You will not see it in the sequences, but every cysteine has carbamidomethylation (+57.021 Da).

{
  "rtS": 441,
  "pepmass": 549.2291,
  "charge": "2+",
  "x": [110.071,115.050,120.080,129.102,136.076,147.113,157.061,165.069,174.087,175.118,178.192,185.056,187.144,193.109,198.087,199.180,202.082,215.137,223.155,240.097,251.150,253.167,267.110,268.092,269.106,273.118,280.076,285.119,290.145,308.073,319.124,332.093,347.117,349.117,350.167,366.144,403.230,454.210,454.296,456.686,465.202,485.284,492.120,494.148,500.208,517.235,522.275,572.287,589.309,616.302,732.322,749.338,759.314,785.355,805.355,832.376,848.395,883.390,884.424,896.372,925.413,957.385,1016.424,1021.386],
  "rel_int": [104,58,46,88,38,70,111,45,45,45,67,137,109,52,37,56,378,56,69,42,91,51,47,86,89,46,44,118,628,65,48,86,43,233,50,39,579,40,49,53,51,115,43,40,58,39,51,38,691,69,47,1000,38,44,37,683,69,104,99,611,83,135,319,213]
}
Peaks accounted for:
m/z 174.09: a2
m/z 185.06: b2-NH3
m/z 202.08: b2
m/z 273.12: y2-NH3
m/z 280.08: int. M(ox)C-CO
m/z 285.12: b3-CH4SO
m/z 290.15: y2
m/z 308.07: int. M(ox)C
m/z 319.12: int. CW-CO
m/z 332.09: b3-NH3
m/z 347.12: int. CW
m/z 349.12: b3
m/z 403.23: y3
m/z 492.12: b4-NH3
m/z 494.15: int. M(ox)CW
m/z 572.29: y4-NH3
m/z 589.31: y4
m/z 616.30: int. CWLR
m/z 749.34: y5
m/z 832.38: y6-CH4SO
m/z 896.37: y6
Likeliest peptide: SNM(ox)CWLRD
Confidence: 0.99
PTMs: oxidation on M3; Molecular formula: C44H68N14O15S2; Calculated monoisotopic mass: 1096.4430 Da; Precursor mass error: +0.6 ppm; Measured neutral mass: 1096.444 Da; Order not shown by the fragments: S1-N2, R7-D8

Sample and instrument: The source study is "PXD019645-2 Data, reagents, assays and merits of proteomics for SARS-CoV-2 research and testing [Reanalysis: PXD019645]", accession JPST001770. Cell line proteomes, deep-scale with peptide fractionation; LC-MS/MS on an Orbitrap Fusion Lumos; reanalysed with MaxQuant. The protease used was trypsin. Tandem mass spectra were obtained on Orbitrap Fusion Lumos.